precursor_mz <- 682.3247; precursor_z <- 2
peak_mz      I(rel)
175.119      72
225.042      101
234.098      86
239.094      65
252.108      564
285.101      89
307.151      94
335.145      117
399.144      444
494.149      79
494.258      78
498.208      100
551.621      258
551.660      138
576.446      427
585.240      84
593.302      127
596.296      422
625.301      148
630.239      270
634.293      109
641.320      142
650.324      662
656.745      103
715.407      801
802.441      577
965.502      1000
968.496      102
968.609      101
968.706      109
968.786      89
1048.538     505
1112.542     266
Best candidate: GGHM(+15.99)YSPLTTQR (99%)
Calculated mass: 1362.6350 Da; Protein's organism: Spironucleus salmonicida; Measured neutral mass: 1362.635 Da
Assignments: 175.119 -> y1 | 234.098 -> b3-H2O | 252.108 -> b3 | 285.101 -> internal HM(+15.99) | 335.145 -> b4-CH4SO | 399.144 -> b4 | 498.208 -> b5-CH4SO | 585.240 -> b6-CH4SO | 593.302 -> y10-CH4SO^2 | 625.301 -> y10^2 | 650.324 -> prec-CH4SO^2 | 715.407 -> y6 | 802.441 -> y7 | 965.502 -> y8 | 1048.538 -> y9-CH4SO | 1112.542 -> y9

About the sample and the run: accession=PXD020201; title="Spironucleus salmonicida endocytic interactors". Source organism: Spironucleus salmonicida. Digestion was done with trypsin. MS instrument: Orbitrap Fusion Lumos.